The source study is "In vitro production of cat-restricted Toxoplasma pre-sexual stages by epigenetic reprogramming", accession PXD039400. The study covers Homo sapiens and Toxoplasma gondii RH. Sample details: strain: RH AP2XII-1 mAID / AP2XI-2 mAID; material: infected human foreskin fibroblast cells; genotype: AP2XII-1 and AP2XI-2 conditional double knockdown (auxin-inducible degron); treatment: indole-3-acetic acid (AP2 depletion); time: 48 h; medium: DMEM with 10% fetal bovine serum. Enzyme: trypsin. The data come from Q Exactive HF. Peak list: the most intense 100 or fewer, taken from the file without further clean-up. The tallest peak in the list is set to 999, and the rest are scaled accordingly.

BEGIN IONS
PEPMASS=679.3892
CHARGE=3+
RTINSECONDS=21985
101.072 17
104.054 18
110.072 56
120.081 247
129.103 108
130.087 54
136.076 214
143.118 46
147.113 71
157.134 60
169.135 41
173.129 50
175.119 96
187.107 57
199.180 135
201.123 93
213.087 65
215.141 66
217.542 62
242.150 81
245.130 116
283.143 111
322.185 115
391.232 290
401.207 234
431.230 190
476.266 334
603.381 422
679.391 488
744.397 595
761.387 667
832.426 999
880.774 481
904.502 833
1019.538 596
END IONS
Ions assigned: y1 (147.113), y3 (391.232), y5 (603.381), y8 (904.502), b9 (1019.538), y1-NH3 (130.087), b3-H2O (283.143), imm. F (120.081), imm. Y (136.076)
Peptide: GKDVPFVYLIETAVIFPK - 90%
Calculated monoisotopic mass: 2035.1394 Da
Source protein: UPF0428 protein CXorf56 homolog (BN1205_052890, B9PYS9)
Protein positions: 125-142
Species: Toxoplasma gondii
Order not shown by the fragments: G1-L9, E11-A13, V14-I15, F16-P17